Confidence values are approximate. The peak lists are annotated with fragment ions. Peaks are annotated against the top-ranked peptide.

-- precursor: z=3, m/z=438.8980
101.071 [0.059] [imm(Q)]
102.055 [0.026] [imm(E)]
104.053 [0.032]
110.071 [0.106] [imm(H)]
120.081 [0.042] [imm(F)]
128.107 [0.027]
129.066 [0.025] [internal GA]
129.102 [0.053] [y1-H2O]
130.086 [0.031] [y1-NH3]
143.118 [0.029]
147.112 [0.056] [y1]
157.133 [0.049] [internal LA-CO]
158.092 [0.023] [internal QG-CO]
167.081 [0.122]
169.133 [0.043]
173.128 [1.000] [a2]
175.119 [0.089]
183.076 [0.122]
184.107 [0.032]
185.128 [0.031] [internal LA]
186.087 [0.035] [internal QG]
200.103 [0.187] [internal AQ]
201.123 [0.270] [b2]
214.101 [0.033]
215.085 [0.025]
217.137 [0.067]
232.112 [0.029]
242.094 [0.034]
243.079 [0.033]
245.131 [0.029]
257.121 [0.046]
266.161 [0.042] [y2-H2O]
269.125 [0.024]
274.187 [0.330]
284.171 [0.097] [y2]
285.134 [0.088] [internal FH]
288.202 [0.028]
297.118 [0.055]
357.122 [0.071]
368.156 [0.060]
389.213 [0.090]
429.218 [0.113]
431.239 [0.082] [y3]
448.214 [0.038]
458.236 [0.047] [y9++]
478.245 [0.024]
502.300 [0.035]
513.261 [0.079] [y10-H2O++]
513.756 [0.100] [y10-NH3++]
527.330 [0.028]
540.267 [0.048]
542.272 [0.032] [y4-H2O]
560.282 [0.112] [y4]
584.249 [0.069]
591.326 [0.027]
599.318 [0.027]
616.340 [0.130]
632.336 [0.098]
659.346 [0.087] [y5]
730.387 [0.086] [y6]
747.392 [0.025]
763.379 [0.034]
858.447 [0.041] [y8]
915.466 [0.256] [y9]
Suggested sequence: SLAQGGAAVEFHK (prob. 0.99)
Molecular formula: C58H91N17O18
Monoisotopic mass: 1313.6728 Da
Error: -0.5 ppm
Share of listed intensity explained: 59%
Precursor neutral mass: 1313.672 Da
Residues whose order the peaks leave open: S1-L2, A3-Q4, G6-A7

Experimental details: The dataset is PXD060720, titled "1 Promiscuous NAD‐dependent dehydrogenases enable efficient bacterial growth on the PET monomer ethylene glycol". The material is from Paracoccus denitrificans SD1. The sample: material: cells. Proteolysis was carried out with trypsin. Note that the data were acquired on Orbitrap Exploris 480 with HCD fragmentation.